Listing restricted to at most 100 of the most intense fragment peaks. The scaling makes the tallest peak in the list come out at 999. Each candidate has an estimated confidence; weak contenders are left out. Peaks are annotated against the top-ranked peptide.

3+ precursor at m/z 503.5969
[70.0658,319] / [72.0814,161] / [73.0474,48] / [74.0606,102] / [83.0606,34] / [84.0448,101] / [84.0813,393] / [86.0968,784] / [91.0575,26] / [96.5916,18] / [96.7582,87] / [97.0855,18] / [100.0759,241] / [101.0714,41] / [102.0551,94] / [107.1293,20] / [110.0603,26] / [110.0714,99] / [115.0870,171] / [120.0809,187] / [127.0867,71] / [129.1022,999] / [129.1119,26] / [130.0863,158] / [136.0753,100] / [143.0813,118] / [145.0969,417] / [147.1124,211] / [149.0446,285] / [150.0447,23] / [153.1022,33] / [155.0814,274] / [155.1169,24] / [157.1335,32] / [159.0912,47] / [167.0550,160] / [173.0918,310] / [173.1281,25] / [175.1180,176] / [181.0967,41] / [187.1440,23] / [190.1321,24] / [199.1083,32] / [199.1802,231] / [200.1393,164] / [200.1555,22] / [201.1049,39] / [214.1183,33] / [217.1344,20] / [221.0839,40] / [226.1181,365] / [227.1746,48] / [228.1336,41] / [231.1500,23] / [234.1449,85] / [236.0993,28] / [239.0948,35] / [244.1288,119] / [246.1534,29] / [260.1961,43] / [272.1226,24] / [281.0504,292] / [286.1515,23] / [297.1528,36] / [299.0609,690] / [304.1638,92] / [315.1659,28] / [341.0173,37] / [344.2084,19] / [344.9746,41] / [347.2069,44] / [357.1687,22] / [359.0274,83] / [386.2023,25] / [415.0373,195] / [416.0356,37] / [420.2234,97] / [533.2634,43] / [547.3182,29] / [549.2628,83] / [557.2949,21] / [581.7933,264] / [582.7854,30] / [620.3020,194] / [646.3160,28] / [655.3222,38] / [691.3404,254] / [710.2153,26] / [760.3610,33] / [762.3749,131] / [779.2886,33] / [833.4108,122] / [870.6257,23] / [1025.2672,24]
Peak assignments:
y1-H2O 129.1022
imm(L/I) 86.0968
imm(K-NH3) 84.0813
imm(P) 70.0658
y1 147.1124
imm(F) 120.0809
b2 200.1393
y1-NH3 130.0863
y1++ 74.0606
imm(E-H2O) 84.0448
imm(E) 102.0551
b3 347.2069
y2 260.1961
y9++ 533.2634
imm(Q) 101.0714
y11++ 655.3222
b4-NH3++ 214.1183
y11-H2O++ 646.3160
internal-KEQ 386.2023
b5-H2O 557.2949
Possible sequences:
* AKFPMDKEQSSIK, 98%
Formula: C66H109N17O21S
Monoisotopic mass: 1507.7705 Da
Backbone bonds with an ion: 5 of 12
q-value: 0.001
Precursor neutral mass: 1507.769 Da

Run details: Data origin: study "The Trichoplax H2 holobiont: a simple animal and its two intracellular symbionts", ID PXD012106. The sample under study is from Trichoplax sp. H2. Conditions of this sample: material: whole animals. The proteins had been digested by trypsin. Instrument = Q Exactive; fragmentation = HCD.